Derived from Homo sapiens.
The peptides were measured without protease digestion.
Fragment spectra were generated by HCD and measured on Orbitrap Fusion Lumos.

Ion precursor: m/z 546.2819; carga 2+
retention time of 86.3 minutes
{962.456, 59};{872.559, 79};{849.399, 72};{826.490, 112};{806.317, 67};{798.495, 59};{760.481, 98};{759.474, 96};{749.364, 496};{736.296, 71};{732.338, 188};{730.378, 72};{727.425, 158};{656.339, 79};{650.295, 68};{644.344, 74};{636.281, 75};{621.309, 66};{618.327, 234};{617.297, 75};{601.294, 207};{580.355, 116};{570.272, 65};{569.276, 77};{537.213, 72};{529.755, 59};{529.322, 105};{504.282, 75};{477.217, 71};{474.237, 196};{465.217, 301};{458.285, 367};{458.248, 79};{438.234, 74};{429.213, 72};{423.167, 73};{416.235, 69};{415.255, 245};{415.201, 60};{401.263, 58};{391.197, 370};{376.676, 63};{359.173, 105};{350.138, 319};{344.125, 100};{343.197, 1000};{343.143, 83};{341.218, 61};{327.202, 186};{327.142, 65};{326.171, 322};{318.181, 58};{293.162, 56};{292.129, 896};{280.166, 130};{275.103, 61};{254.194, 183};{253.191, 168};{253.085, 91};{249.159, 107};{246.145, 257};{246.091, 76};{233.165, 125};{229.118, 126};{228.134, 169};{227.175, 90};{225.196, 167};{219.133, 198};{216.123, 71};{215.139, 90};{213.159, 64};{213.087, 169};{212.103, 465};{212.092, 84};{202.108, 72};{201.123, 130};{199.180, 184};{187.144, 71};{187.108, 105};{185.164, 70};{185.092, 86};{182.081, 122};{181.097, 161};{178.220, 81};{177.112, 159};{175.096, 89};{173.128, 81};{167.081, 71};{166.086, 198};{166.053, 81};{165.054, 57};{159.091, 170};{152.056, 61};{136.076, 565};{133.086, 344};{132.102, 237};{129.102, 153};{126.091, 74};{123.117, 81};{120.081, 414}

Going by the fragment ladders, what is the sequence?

Neutral precursor mass: 1090.549 Da, from m/z 546.2819 at charge 2+.

y ions in order from the C-terminus, measured from water plus a proton (19.018):
y1 132.102: +113.084 = L/I
y2 246.145: +114.043 = N
y3 343.197: +97.052 = P
y4 474.237: +131.040 = M
Step from the final y ion to the whole peptide (MH+): 617.32 = a gap (residues unknown)

From the N-terminus, the b series, with one proton (1.007) as its origin:
b2 292.129: +291.122 = a gap consistent with Q + Y
b3 391.197: +99.068 = V
b4 504.282: +113.085 = L/I
b5 618.327: +114.045 = N
b6 749.364: +131.037 = M
The last b ion falls 324.18 short of MH+ minus water, which corresponds to a gap (residues unknown)

These singly charged ions give only part of the sequence: [291.122]VLNMPNL. Read L as L or I.

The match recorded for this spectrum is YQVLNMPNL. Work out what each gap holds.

The gap of 291.122 is YQ, calculated 291.122.
Calculated mass 1090.548 Da; observed 1090.549 Da.

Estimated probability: 99%
Fragment assignments: 132.102 y1, 136.076 Y immonium, 228.134 y2-H2O, 229.118 y2-NH3, 246.145 y2, 275.103 b2-NH3, 292.129 b2, 326.171 y3-NH3, 327.202 int. VLN, 341.218 int. QVL, 343.143 int. NMP, 343.197 y3, 359.173 int. LNM, 391.197 b3, 474.237 y4, 504.282 b4, 601.294 b5-NH3, 618.327 b5, 732.338 b6-NH3, 749.364 b6